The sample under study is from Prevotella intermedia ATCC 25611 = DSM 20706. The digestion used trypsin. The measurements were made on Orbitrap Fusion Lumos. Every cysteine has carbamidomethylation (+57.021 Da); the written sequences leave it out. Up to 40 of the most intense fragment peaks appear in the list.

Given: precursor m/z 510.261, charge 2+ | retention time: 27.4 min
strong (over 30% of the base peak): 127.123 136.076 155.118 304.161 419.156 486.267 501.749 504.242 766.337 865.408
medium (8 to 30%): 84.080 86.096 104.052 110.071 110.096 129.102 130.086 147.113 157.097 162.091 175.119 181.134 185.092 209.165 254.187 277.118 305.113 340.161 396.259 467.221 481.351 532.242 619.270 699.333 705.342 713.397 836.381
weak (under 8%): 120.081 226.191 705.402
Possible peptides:
1) [Delta:H(2)C(2)]-KVFDAEER, probable
Intensity explained: 52% | Measured neutral mass: 1018.507 Da | Residues whose order the peaks leave open: A5-E6
Peak labels:
- 84.08: immonium K-NH3
- 120.08: immonium F
- 127.12: a1
- 155.12: b1
- 175.12: y1
- 226.19: a2
- 254.19: b2
- 304.16: y2
- 501.75: precursor-NH3^2
- 504.24: y4
- 619.27: y5
- 699.33: b6-NH3
- 766.34: y6
- 865.41: y7